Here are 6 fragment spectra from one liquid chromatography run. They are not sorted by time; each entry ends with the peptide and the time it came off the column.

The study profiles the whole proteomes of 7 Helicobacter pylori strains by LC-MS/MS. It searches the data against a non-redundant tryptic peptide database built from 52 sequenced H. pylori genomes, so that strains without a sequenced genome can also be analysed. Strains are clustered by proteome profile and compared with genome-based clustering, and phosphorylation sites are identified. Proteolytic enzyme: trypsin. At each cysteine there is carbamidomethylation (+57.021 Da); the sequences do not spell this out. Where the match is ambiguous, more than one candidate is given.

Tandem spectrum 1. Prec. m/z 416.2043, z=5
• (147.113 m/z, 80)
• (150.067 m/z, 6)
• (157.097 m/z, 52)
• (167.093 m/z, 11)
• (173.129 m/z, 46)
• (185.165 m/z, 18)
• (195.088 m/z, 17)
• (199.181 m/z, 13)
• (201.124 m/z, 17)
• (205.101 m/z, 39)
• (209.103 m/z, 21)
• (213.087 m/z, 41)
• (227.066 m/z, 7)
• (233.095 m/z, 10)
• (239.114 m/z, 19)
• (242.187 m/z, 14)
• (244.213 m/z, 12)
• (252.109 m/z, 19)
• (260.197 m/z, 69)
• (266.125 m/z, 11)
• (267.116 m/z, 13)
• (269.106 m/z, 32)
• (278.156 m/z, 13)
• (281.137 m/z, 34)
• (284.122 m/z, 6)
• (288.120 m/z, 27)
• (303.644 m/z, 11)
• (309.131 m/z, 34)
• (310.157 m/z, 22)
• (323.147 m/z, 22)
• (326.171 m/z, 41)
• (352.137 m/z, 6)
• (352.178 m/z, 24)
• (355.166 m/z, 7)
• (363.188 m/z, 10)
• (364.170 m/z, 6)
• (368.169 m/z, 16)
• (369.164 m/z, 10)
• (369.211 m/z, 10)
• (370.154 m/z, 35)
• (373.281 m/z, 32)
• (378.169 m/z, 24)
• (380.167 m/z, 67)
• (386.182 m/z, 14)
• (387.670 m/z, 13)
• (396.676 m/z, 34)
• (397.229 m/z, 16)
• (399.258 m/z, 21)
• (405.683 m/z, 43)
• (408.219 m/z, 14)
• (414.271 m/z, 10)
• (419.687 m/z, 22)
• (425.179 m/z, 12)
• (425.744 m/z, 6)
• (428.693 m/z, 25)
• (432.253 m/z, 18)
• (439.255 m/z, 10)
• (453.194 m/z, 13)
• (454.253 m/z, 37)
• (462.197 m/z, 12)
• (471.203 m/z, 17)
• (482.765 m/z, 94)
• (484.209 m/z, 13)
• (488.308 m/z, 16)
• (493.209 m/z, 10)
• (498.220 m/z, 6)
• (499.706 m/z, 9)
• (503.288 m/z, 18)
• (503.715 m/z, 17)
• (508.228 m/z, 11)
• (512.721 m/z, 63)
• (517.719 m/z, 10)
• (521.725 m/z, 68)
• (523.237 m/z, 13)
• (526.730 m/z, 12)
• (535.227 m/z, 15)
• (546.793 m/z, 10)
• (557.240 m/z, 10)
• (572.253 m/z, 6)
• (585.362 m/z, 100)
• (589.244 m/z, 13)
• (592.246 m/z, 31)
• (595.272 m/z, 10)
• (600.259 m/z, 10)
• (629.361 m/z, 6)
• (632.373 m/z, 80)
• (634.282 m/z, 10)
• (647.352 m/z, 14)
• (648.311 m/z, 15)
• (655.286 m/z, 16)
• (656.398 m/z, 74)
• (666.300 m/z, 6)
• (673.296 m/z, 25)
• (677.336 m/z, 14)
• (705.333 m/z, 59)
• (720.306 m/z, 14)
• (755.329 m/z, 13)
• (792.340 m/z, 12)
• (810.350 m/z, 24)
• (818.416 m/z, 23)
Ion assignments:
y1+ 147.11
y2+ 260.20
y3+ 373.28
y4+ 488.31
y5+ 585.36
y6+ 656.40
y7++ 397.23
y8++ 425.74
y9++ 454.25
y10++ 482.77
y12++ 546.79
b2+ 233.10
b3+ 370.15
b4+ 471.20
b6+ 755.33
b6++ 378.17
b7++ 428.69
b8++ 493.21
b9++ 521.73
b10++ 557.24
b15+++ 498.22
y2-H2O+ 242.19
b4-H2O+ 453.19
b5-H2O+ 600.26
b6-H2O++ 369.16
b7-H2O++ 419.69
b8-H2O++ 484.21
b9-H2O++ 512.72
a2+ 205.10
int. GGH 252.11
int. GHA 266.13
int. APD 284.12
int. TEG 288.12
int. GGGH 309.13
int. GGHA 323.15
int. PDI 326.17
int. HTF-H2O 368.17
int. HTF 386.18
int. HTEG 425.18
int. PDII 439.26
Putative peptide: TMHTFHTEGAGGGHAPDIIK - 99%
RT (min): 45.8

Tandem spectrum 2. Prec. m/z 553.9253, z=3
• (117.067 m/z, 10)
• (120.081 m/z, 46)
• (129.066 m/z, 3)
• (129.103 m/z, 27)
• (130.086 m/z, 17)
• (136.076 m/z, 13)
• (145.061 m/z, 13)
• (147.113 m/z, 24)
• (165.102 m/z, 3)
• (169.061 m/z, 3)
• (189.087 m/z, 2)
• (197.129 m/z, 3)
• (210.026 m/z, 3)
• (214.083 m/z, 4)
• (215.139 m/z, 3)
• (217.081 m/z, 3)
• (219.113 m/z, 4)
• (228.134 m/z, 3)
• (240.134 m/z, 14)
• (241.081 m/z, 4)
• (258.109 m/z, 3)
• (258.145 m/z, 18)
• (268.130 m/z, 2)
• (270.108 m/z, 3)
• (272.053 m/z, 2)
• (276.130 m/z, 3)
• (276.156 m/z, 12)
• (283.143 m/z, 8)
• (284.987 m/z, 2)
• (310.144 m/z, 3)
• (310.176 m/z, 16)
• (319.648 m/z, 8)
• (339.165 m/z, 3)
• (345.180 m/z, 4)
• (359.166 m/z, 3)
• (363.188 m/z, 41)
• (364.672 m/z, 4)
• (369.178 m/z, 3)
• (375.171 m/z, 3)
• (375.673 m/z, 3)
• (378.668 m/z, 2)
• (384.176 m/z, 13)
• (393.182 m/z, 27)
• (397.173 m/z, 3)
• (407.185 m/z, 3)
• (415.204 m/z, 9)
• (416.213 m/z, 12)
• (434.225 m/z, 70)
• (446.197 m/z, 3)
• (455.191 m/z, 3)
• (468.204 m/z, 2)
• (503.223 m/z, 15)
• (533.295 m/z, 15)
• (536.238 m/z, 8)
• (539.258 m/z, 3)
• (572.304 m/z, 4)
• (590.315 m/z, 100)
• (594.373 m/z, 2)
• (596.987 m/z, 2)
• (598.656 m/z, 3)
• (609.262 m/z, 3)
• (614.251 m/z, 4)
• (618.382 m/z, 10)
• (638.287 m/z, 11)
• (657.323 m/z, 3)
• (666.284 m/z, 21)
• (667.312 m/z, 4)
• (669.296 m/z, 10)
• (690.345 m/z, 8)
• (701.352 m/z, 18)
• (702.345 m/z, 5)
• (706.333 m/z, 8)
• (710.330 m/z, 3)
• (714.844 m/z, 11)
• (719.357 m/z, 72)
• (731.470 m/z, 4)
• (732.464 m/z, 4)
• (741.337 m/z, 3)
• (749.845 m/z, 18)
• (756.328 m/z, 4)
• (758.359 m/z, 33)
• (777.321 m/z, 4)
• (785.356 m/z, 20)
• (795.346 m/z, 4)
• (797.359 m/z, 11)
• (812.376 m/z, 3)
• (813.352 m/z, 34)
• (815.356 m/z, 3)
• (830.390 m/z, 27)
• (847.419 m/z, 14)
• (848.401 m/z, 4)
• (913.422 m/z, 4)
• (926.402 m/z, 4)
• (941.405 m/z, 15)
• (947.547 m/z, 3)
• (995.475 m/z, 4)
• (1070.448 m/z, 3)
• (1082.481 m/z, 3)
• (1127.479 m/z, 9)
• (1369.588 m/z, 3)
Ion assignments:
y1+ 147.11
y2+ 276.16
y3+ 363.19
y4+ 434.23
y5+ 533.30
y6+ 590.32
y7+ 719.36
y8+ 847.42
y11++ 657.32
y12++ 714.84
y13++ 758.36
b2+ 145.06
b5+ 503.22
b6+ 666.28
b7+ 813.35
b7++ 407.19
b8+ 941.41
b9+ 1070.45
b10+ 1127.48
y1-H2O+ 129.10
y1-NH3+ 130.09
y2-H2O+ 258.15
y3-H2O+ 345.18
y4-H2O+ 416.21
y6-H2O+ 572.30
y7-H2O+ 701.35
y8-NH3+ 830.39
y8-H2O++ 415.20
y12-NH3++ 706.33
y13-NH3++ 749.85
b3-H2O+ 214.08
b7-H2O+ 795.35
a2+ 117.07
a6+ 638.29
a7+ 785.36
a8+ 913.42
int. SE-CO 189.09
int. SE 217.08
int. GVA 228.13
int. QE 258.11
int. SDR 359.17
int. SSDR 446.20
imm F 120.08
imm Y 136.08
Putative peptide: GSSDRYFQEGVASEK - 99%
RT (min): 42.5

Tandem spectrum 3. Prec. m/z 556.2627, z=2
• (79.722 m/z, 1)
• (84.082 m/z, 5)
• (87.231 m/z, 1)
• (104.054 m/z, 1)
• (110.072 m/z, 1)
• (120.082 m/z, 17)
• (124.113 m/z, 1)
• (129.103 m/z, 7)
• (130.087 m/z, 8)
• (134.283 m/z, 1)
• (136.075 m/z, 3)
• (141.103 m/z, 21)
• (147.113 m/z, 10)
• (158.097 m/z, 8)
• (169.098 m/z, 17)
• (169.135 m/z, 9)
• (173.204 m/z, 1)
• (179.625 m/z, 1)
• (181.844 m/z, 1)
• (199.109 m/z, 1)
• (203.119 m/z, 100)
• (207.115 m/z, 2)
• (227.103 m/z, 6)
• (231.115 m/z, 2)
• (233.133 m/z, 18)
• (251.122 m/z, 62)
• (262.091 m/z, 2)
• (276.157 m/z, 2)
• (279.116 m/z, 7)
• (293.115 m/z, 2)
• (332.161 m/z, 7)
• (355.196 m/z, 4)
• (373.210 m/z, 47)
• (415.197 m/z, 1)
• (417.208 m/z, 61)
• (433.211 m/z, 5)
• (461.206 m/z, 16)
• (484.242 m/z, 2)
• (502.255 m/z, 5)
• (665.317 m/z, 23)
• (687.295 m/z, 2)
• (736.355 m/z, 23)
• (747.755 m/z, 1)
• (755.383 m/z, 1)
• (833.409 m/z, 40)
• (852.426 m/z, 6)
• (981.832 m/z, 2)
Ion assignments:
y1+ 147.11
y2+ 276.16
y3+ 373.21
y4+ 502.26
y5+ 665.32
y6+ 736.36
y7+ 833.41
y7++ 417.21
b2+ 279.12
y1-H2O+ 129.10
y1-NH3+ 130.09
y3-H2O+ 355.20
y4-H2O+ 484.24
a2+ 251.12
int. PA-CO 141.10
int. PA 169.10
int. EP-CO 199.11
int. EP 227.10
int. YE 293.12
int. PAY 332.16
int. PAYE 461.21
imm K-NH3 84.08
imm M 104.05
imm F 120.08
imm Y 136.08
Putative peptide: FMPAYEPEK - 99%
RT (min): 59.4

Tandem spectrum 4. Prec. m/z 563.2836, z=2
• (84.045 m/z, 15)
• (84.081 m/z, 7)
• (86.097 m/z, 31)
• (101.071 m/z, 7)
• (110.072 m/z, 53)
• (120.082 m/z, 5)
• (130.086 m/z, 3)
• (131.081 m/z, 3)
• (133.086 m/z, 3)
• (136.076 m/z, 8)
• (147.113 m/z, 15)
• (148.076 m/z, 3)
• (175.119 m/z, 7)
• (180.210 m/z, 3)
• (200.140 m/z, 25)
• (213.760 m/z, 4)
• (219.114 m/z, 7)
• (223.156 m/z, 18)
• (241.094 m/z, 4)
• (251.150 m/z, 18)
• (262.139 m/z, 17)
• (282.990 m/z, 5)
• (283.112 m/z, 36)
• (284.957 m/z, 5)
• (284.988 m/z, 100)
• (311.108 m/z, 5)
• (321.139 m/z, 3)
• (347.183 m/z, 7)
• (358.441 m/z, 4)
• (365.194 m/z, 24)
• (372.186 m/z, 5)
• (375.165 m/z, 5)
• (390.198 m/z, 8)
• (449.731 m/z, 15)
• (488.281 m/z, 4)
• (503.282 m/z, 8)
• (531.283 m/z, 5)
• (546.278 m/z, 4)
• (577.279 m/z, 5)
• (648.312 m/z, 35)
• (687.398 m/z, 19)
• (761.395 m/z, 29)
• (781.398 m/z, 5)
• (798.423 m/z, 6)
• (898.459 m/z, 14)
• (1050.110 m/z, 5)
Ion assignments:
y1+ 147.11
y2+ 262.14
y3+ 390.20
y4+ 503.28
y6+ 687.40
b2+ 311.11
y1-NH3+ 130.09
y3-H2O+ 372.19
b3-CH4SO+ 375.17
a2+ 283.11
precursor-CH4SO++ 531.28
imm Q-NH3 84.05
imm K-NH3 84.08
imm L/I 86.10
imm Q 101.07
imm Y 136.08
Putative peptide: M[Oxidation]YQALIQDK - 99%
Probably mixed in: NIHIAAEAMR (2+), giving y1+ 175.12, b3+ 365.19, y5+ 577.28, y6+ 648.31, y7+ 761.40, y8+ 898.46
RT (min): 36.7

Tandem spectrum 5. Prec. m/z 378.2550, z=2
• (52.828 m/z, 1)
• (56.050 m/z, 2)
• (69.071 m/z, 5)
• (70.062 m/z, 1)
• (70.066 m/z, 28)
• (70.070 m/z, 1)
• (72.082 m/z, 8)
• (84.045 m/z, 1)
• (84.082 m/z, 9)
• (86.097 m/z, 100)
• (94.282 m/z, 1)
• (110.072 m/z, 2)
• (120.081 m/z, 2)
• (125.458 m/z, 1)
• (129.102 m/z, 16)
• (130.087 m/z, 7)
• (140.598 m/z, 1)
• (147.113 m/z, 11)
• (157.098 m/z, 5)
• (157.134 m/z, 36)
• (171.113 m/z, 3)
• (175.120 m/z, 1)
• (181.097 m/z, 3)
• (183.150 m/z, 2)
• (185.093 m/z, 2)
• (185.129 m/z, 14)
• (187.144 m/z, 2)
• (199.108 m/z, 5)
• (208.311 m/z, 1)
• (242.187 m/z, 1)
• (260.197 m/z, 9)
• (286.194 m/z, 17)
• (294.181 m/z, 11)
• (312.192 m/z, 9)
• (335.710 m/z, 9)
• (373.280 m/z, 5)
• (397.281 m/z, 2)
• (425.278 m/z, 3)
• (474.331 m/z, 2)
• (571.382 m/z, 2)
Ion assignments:
y1+ 147.11
y2+ 260.20
y3+ 373.28
y4+ 474.33
y5+ 571.38
y5++ 286.19
b2+ 185.13
y1-H2O+ 129.10
y1-NH3+ 130.09
y2-H2O+ 242.19
a2+ 157.13
int. PT-CO 171.11
int. PT-H2O 181.10
int. PT 199.11
int. PTI-H2O 294.18
int. PTI 312.19
int. PTIL 425.28
imm P 70.07
imm K-NH3 84.08
imm L/I 86.10
Putative peptide: IAPTILK - 98%
RT (min): 34.9

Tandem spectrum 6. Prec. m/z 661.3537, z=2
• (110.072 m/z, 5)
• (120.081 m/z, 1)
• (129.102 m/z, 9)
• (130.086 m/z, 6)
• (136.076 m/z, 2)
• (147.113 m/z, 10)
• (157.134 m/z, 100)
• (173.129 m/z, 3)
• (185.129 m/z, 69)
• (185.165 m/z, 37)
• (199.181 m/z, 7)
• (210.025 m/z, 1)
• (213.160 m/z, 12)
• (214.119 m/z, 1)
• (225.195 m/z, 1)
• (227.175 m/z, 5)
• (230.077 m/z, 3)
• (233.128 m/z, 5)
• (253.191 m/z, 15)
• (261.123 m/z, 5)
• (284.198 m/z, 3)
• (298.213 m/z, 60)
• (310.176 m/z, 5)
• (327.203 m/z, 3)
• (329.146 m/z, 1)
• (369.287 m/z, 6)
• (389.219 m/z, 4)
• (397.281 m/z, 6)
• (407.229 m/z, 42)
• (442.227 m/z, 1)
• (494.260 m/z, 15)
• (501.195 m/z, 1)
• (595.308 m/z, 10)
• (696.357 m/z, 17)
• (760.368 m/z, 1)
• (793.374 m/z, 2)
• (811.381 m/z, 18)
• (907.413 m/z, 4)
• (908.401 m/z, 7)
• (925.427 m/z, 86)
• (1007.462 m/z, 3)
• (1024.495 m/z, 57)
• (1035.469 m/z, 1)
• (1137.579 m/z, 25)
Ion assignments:
y1+ 147.11
y2+ 310.18
y3+ 407.23
y4+ 494.26
y5+ 595.31
y6+ 696.36
y7+ 811.38
y8+ 925.43
y9+ 1024.50
y10+ 1137.58
b2+ 185.13
b3+ 298.21
b4+ 397.28
y1-H2O+ 129.10
y1-NH3+ 130.09
y3-H2O+ 389.22
y7-H2O+ 793.37
y8-H2O+ 907.41
y8-NH3+ 908.40
y9-NH3+ 1007.46
a2+ 157.13
a4+ 369.29
int. LV-CO 185.17
int. LL-CO 199.18
int. LV 213.16
int. VN 214.12
int. LL 227.18
int. ND 230.08
int. PY-CO 233.13
int. PY 261.12
int. LVN 327.20
int. VND 329.15
int. LVND 442.23
imm Y 136.08
Putative peptide: ALLVNDTTSPYK - 99%
RT (min): 86.0